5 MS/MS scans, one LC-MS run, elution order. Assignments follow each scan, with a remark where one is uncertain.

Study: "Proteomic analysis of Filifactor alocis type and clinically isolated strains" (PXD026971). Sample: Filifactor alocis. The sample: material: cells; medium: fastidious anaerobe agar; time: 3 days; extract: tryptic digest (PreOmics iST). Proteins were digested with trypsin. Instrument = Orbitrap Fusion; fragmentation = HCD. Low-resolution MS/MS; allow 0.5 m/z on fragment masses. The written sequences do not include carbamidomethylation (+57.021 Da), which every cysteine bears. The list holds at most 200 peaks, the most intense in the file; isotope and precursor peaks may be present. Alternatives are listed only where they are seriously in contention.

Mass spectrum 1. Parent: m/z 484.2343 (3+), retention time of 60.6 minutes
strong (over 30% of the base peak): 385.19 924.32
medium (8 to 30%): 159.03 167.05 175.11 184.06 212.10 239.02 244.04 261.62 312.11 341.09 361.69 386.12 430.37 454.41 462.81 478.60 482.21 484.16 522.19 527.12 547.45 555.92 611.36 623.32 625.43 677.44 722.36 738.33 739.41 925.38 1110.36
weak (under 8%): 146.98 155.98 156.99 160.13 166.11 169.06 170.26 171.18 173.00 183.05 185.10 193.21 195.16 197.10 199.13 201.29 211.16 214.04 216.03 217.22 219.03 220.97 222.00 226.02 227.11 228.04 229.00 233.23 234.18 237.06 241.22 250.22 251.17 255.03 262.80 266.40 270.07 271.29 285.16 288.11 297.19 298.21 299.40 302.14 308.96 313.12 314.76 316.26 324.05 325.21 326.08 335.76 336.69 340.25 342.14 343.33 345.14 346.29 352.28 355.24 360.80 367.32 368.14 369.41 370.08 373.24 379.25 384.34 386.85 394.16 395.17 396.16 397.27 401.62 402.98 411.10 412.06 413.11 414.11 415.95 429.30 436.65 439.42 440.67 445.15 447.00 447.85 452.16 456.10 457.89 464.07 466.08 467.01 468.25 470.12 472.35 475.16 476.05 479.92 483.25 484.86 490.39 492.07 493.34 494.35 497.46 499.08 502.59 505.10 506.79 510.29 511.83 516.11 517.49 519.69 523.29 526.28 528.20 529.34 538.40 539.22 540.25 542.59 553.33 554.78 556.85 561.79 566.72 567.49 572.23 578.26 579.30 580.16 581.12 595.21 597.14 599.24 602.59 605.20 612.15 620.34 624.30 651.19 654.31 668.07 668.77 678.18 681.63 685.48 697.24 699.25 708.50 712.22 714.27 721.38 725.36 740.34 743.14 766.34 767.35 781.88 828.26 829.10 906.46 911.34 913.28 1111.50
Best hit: PNEWWDTHPLR
Estimated confidence: 99%
Other contenders: none close
Formula: C67H91N19O18 | Monoisotopic mass: 1449.6789 Da | Mass error: +1.5 ppm | Precursor neutral mass: 1449.681 Da
Interpreted peaks: 159.03 imm W; 175.11 y1; 184.06 a2; 212.10 b2; 261.62 y4++; 288.11 y2; 312.11 y5++; 341.09 b3; 385.19 y3; 386.12 y3 iso1; 462.81 y7++; 522.19 y4; 523.29 y4 iso1; 527.12 b4; 555.92 y8++; 611.36 y9-H2O++; 623.32 y5; 624.30 y5 iso1; 677.44 y10++; 738.33 y6; 739.41 y6 iso1; 828.26 b6; 829.10 b6 iso1; 924.32 y7; 925.38 y7 iso1; 1110.36 y8; 1111.50 y8 iso1

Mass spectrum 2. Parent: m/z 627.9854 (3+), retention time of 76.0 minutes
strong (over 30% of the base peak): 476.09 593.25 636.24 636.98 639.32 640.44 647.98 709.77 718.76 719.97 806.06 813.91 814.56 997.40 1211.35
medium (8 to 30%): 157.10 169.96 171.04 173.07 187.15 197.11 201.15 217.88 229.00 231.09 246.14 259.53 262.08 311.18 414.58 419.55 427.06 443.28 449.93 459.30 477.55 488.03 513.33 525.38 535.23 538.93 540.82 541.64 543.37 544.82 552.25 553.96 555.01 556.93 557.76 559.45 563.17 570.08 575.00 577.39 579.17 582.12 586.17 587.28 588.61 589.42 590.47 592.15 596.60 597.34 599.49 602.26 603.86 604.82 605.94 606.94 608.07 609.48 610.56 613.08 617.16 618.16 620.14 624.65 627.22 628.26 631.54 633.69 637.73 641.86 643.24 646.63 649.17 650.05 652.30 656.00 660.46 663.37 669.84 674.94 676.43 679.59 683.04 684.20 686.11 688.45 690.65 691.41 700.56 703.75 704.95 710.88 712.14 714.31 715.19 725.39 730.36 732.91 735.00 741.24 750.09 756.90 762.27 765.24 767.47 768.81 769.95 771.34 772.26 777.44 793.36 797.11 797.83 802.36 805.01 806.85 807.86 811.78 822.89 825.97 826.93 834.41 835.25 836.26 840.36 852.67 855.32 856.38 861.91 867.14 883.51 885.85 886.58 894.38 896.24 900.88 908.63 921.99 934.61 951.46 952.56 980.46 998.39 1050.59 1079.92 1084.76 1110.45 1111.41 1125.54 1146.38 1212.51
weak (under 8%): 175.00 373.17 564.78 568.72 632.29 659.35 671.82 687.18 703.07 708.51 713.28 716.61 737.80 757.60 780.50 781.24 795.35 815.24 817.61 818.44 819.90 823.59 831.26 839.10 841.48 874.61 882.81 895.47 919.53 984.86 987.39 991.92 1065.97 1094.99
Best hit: GDVGN(deam)GGLTLYNMLSNKK
Estimated confidence: 45%
Other contenders: none close
Precursor neutral mass: 1880.934 Da
Interpreted peaks: 476.09 y4; 691.41 y12++; 703.75 b14++; 777.44 y14++; 795.35 b16-H2O++; 806.06 y15++; 855.32 y16++; 997.40 y8; 998.39 y8 iso1; 1110.45 y9; 1111.41 y9 iso1; 1211.35 y10; 1212.51 y10 iso1

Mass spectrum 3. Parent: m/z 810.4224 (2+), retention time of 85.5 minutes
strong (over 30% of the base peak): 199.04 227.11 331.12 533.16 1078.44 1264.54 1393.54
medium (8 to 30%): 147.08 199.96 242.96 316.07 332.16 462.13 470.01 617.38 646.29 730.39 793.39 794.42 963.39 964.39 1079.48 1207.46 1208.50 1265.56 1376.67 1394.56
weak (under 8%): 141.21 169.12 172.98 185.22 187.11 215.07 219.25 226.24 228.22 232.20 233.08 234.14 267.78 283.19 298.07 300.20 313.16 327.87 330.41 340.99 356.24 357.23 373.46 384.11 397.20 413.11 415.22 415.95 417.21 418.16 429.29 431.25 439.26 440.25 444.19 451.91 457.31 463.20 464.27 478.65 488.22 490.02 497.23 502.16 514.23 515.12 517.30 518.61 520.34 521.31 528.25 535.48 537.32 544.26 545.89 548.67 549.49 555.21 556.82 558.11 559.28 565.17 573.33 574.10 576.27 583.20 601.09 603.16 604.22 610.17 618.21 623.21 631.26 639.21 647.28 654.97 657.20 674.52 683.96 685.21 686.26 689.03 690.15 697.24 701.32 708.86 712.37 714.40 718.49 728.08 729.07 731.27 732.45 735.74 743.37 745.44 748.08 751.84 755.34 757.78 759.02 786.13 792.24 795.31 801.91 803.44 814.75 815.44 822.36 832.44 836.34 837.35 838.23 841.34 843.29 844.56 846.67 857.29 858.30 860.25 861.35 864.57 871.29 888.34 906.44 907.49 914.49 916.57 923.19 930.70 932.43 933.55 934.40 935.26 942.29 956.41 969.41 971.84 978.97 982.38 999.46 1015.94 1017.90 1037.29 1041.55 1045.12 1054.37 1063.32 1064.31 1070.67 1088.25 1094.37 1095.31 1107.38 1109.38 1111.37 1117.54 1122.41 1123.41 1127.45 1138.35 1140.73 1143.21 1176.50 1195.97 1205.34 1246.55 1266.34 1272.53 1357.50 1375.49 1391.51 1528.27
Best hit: LIEGEN(deam)GLFIAMPSK
Estimated confidence: 99%
Other contenders: none close
Formula: C73H118N16O23S | Monoisotopic mass: 1618.8276 Da | Mass error: +1.6 ppm | Precursor neutral mass: 1618.830 Da
Interpreted peaks: 147.08 y1; 199.04 a2; 227.11 b2; 234.14 y2; 331.12 y3; 413.11 b4; 462.13 y4; 463.20 y4 iso1; 514.23 a5; 533.16 y5; 639.21 b6-H2O; 646.29 y6; 647.28 y6 iso1; 657.20 b6; 793.39 y7; 794.42 y7 iso1; 906.44 y8; 956.41 b9-H2O; 963.39 y9; 964.39 y9 iso1; 1078.44 y10; 1079.48 y10 iso1; 1207.46 y11; 1246.55 y12-H2O; 1264.54 y12; 1265.56 y12 iso1; 1272.53 b12-NH3; 1393.54 y13; 1394.56 y13 iso1

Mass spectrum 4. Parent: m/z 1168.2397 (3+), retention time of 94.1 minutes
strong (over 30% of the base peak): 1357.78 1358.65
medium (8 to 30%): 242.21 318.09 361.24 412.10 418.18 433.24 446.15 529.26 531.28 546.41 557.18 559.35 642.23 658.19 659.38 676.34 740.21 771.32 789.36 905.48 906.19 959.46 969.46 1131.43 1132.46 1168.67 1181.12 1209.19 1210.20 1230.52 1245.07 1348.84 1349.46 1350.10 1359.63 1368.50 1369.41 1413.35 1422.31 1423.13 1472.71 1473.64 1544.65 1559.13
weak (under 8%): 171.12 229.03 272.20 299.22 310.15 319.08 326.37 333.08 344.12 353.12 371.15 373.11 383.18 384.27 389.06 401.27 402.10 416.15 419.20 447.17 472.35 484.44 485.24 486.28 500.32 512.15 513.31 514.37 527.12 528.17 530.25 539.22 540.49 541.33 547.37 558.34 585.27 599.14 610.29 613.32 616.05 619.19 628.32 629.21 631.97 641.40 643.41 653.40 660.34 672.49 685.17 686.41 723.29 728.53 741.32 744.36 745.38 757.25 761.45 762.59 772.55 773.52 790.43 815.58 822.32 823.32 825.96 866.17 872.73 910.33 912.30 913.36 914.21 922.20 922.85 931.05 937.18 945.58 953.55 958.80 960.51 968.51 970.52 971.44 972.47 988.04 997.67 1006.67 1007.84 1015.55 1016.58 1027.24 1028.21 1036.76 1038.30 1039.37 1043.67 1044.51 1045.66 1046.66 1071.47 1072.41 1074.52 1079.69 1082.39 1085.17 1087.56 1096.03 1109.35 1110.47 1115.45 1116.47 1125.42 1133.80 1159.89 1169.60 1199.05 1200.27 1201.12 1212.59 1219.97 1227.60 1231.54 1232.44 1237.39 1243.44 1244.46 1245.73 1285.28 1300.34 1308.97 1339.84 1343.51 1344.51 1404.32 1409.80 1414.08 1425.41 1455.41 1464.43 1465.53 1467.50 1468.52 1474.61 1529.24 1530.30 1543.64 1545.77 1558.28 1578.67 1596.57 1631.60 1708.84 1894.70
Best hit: IGAFGLTEPEAGSDAGGTQTVAELVGDHYILN(deam)GNK
Estimated confidence: 85%
Other contenders: IGAFGLTEPEAGSDAGGTQTVAELVGDHYILNGN(deam)K (confidence 10%)
Formula: C152H236N40O55 | Monoisotopic mass: 3501.6900 Da | Mass error: +2.1 ppm | Precursor neutral mass: 3501.697 Da
Interpreted peaks, taking the likeliest candidate: 171.12 b2; 242.21 b3; 318.09 y3; 361.24 a4; 371.15 b4-H2O; 418.18 a5; 433.24 y4; 446.15 b5; 447.17 b5 iso1; 529.26 y5-NH3; 531.28 a6; 546.41 y5; 547.37 y5 iso1; 559.35 b6; 642.23 b7-H2O or y6-NH3; 659.38 y6; 771.32 b8-H2O; 789.36 b8; 790.43 b8 iso1; 905.48 y27+++; 959.46 y8; 960.51 y8 iso1; 1074.52 y9; 1131.43 y10; 1132.46 y10 iso1; 1209.19 y24++; 1230.52 y11 or b13; 1245.07 y25++; 1348.84 y27-H2O++; 1357.78 y27++; 1422.31 y28++; 1423.13 b29++; 1472.71 y13; 1473.64 b16; 1474.61 b16 iso1; 1543.64 y14; 1544.65 y14 iso1

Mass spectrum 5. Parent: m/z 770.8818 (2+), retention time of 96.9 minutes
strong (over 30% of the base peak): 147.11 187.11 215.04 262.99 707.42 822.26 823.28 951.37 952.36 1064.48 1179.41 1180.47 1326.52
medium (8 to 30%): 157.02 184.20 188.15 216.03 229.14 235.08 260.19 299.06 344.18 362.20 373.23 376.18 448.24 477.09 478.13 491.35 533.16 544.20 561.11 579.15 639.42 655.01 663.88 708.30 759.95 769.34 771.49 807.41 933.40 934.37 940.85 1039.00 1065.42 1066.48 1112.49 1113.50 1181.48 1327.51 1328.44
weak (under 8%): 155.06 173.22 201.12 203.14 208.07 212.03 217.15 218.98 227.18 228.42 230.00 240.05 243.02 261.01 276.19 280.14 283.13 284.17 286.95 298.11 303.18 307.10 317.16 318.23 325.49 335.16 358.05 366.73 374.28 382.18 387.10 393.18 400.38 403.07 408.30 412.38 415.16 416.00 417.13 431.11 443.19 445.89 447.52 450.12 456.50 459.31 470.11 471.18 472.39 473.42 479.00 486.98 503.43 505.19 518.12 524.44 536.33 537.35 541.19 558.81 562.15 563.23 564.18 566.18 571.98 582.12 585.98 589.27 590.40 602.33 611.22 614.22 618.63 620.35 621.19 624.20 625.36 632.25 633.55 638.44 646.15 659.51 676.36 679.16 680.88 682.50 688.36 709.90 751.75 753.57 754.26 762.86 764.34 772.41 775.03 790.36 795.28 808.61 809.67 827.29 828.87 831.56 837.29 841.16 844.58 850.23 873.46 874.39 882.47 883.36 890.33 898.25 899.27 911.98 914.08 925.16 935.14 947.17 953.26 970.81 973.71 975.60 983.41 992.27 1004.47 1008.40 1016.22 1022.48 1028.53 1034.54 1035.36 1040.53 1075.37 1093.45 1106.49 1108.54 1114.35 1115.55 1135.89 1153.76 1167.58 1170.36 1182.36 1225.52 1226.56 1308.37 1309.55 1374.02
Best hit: DVFDLEN(deam)GNYLLK
Estimated confidence: 90%
Other contenders: DVFDLENGN(deam)YLLK (confidence 5%)
Formula: C70H105N15O24 | Monoisotopic mass: 1539.7457 Da | Mass error: +2.2 ppm | Precursor neutral mass: 1539.749 Da
Interpreted peaks, taking the likeliest candidate: 147.11 y1; 187.11 a2; 215.04 b2; 260.19 y2; 344.18 b3-H2O; 362.20 b3; 373.23 y3; 477.09 b4; 478.13 b4 iso1; 536.33 y4; 663.88 y11++; 707.42 y6; 708.30 y6 iso1; 822.26 y7; 933.40 y8-H2O; 934.37 y8-H2O iso1; 951.37 y8; 952.36 y8 iso1; 1064.48 y9; 1065.42 y9 iso1; 1179.41 y10; 1180.47 y10 iso1; 1326.52 y11; 1327.51 y11 iso1